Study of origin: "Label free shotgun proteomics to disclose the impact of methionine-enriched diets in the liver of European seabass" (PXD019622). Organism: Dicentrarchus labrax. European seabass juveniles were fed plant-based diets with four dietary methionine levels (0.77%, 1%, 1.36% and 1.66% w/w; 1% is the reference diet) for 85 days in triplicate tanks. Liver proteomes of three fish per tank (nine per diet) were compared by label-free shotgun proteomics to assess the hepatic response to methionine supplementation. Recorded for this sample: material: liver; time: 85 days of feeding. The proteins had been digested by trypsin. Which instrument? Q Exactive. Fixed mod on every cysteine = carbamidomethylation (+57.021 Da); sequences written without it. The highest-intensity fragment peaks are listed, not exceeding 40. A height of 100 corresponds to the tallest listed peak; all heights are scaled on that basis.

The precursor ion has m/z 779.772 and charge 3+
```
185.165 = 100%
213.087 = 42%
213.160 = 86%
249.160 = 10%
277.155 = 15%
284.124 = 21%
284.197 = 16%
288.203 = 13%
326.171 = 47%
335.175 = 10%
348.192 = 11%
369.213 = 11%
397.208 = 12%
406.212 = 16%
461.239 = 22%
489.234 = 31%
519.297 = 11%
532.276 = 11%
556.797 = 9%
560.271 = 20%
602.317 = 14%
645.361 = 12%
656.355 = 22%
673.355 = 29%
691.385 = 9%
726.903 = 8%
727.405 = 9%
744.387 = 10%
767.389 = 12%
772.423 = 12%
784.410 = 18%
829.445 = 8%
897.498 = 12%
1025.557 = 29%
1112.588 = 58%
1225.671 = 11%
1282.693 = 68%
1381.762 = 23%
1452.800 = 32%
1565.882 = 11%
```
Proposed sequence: IVAPDLYIAVGISGAIQHLAGMK
Assignment confidence: 99%
Could also be: nothing close
Formula: C107H177N27O29S; Calculated monoisotopic mass: 2336.2926 Da; Bonds covered: 15 of 22; Protein match: Electron transfer flavoprotein subunit alpha (etfa, A0A8C4FC33); Location: 270-292; Organism: Dicentrarchus labrax; Measured neutral mass: 2336.294 Da; Order taken from the database: I1-V2, P4-Y7, G14-A15, G21-K23
Identified fragments:
| m/z | ion |
|---|---|
| 185.165 | a2 |
| 213.087 | int(PD) |
| 213.160 | b2 |
| 249.160 | int(LY-CO) |
| 277.155 | int(LY) |
| 284.124 | int(APD) |
| 284.197 | b3 |
| 326.171 | int(PDL) |
| 335.175 | y3 |
| 348.192 | int(YIA) |
| 397.208 | int(APDL) |
| 406.212 | y4 |
| 489.234 | int(PDLY) |
| 519.297 | y5 |
| 556.797 | y11 2+ |
| 602.317 | int(PDLYI) |
| 656.355 | y6 |
| 673.355 | int(PDLYIA) |
| 691.385 | y14 2+ |
| 726.903 | y15 2+ |
| 727.405 | y15 2+ iso1 |
| 767.389 | y7-NH3 |
| 772.423 | b7 |
| 784.410 | y7 |
| 897.498 | y8 |
| 1025.557 | y10 |
| 1112.588 | y11 |
| 1225.671 | y12 |
| 1282.693 | y13 |
| 1381.762 | y14 |
| 1452.800 | y15 |
| 1565.882 | y16 |